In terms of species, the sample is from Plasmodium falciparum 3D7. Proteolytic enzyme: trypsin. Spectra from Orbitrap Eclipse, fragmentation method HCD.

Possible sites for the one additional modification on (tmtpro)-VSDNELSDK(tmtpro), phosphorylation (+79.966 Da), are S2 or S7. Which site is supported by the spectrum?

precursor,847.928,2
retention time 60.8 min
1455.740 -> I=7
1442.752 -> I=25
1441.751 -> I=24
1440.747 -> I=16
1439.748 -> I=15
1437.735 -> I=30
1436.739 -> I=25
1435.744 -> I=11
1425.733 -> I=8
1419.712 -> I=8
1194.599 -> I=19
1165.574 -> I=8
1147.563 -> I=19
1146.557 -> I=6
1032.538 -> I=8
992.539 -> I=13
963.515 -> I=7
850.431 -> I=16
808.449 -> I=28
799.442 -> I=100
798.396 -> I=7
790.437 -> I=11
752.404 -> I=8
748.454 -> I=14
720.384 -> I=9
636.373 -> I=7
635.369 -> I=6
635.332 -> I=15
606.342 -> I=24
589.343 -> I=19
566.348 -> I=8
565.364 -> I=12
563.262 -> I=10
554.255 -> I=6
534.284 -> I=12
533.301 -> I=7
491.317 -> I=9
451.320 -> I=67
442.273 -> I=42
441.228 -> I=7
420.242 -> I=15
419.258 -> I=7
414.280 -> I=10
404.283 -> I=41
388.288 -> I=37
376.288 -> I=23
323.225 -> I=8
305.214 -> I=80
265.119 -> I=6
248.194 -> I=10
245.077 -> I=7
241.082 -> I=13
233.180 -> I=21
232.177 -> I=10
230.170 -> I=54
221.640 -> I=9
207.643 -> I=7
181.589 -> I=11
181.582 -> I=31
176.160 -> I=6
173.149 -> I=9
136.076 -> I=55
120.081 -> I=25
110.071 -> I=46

The assignment to S7 agrees with b2 at 491.317, b3 at 606.342 and b4 at 720.384, while the assignment to S2 does not. (tmtpro)-VSDNELS(ph)DK(tmtpro), with S7 as the site.

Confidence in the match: 0.99
Matched peaks:
305.214: tag ion
376.288: a1
404.283: b1
451.320: y1
491.317: b2
566.348: y2
606.342: b3
635.369: y3-H3PO4
720.384: b4
748.454: y4-H3PO4
1146.557: b8-H3PO4